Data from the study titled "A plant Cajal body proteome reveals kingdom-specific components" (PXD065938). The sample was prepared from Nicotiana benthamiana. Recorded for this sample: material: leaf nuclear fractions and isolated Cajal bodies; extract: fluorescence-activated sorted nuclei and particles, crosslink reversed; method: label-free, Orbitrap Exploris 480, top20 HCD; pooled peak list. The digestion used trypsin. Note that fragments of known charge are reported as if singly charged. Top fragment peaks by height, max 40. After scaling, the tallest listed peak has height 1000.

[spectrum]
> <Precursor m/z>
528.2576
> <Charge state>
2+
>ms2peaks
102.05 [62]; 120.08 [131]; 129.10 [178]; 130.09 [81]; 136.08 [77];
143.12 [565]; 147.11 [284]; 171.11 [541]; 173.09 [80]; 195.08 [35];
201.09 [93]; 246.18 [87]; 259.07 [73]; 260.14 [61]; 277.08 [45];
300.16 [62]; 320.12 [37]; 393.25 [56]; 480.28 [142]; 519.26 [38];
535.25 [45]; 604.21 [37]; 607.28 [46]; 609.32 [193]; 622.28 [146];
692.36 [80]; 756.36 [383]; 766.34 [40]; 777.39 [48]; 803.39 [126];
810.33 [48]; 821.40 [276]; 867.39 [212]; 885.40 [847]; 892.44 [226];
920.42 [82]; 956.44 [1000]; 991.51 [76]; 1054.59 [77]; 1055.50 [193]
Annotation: imm. E (102.05); imm. F (120.08); a2 (143.12); b2 (171.11); internal AE-CO (173.09); internal AE (201.09); internal EM[+15.9949]-H2O (259.07); internal EM[+15.9949] (277.08); b3 (300.16); parent-H2O^2+ (519.26); y4 (609.32); y5-CH4SO (692.36); y5 (756.36); y6-CH4SO (821.40); y6-H2O (867.39); y6 (885.40); y7-CH4SO (892.44); y7 (956.44); parent (1055.50)
Assignment: VAEM[+15.9949]RMFR [0.40]; alternatively VAEMRM[+15.9949]FR [0.30]
Localization is not certain.